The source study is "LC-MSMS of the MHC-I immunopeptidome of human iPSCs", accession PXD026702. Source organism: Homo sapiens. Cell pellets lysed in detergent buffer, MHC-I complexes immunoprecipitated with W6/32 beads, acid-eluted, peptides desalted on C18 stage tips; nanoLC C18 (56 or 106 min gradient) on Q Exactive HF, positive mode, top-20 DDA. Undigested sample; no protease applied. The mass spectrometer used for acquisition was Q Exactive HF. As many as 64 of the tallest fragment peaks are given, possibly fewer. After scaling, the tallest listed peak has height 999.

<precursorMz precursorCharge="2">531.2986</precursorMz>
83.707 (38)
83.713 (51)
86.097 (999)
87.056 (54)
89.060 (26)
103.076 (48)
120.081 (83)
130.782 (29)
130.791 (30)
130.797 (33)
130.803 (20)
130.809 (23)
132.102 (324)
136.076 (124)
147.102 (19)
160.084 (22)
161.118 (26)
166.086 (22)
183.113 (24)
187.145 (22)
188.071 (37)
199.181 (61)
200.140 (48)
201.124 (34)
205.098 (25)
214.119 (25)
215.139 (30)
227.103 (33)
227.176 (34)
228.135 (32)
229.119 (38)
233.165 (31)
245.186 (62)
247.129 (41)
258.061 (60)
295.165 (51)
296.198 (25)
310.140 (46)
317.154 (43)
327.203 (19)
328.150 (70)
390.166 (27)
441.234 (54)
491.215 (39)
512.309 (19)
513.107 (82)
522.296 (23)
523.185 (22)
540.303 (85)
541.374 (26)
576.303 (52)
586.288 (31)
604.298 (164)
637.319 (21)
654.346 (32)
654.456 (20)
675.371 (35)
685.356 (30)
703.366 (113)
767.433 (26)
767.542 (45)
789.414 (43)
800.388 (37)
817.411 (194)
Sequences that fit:
* YPETLVNLI: 99%
Mods: none; Precursor error: +2.1 ppm; Intensity explained: 71%; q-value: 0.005; Protein match: Coatomer subunit epsilon (COPE, O14579); Position in protein: 249-257; Protein's organism: Homo sapiens; Neutral mass: 1060.583 Da
Explained peaks:
83.707 (38) (n/a)
83.713 (51) (n/a)
86.097 (999) (immonium L/I)
87.056 (54) (immonium N)
89.060 (26) (n/a)
103.076 (48) (n/a)
120.081 (83) (n/a)
130.782 (29) (n/a)
130.791 (30) (n/a)
130.797 (33) (n/a)
130.803 (20) (n/a)
130.809 (23) (n/a)
132.102 (324) (y(1)+)
136.076 (124) (immonium Y)
147.102 (19) (n/a)
160.084 (22) (n/a)
161.118 (26) (n/a)
166.086 (22) (n/a)
183.113 (24) (n/a)
187.145 (22) (int. TL-CO)
188.071 (37) (n/a)
199.181 (61) (n/a)
200.140 (48) (int. NL-CO)
201.124 (34) (n/a)
205.098 (25) (n/a)
214.119 (25) (int. VN)
215.139 (30) (int. TL)
227.103 (33) (int. PE)
227.176 (34) (y(2)-H2O+)
228.135 (32) (int. NL)
229.119 (38) (n/a)
233.165 (31) (n/a)
245.186 (62) (y(2)+)
247.129 (41) (n/a)
258.061 (60) (n/a)
295.165 (51) (n/a)
296.198 (25) (n/a)
310.140 (46) (int. PET-H2O)
317.154 (43) (n/a)
327.203 (19) (int. LVN)
328.150 (70) (int. PET)
390.166 (27) (b(3)+)
441.234 (54) (int. PETL)
491.215 (39) (b(4)+)
512.309 (19) (n/a)
513.107 (82) (n/a)
522.296 (23) (precursor-H2O++)
523.185 (22) (n/a)
540.303 (85) (int. PETLV)
541.374 (26) (n/a)
576.303 (52) (a(5)+)
586.288 (31) (b(5)-H2O+)
604.298 (164) (b(5)+)
637.319 (21) (n/a)
654.346 (32) (int. PETLVN)
654.456 (20) (n/a)
675.371 (35) (a(6)+)
685.356 (30) (b(6)-H2O+)
703.366 (113) (b(6)+)
767.433 (26) (n/a)
767.542 (45) (n/a)
789.414 (43) (a(7)+)
800.388 (37) (b(7)-NH3+)
817.411 (194) (b(7)+)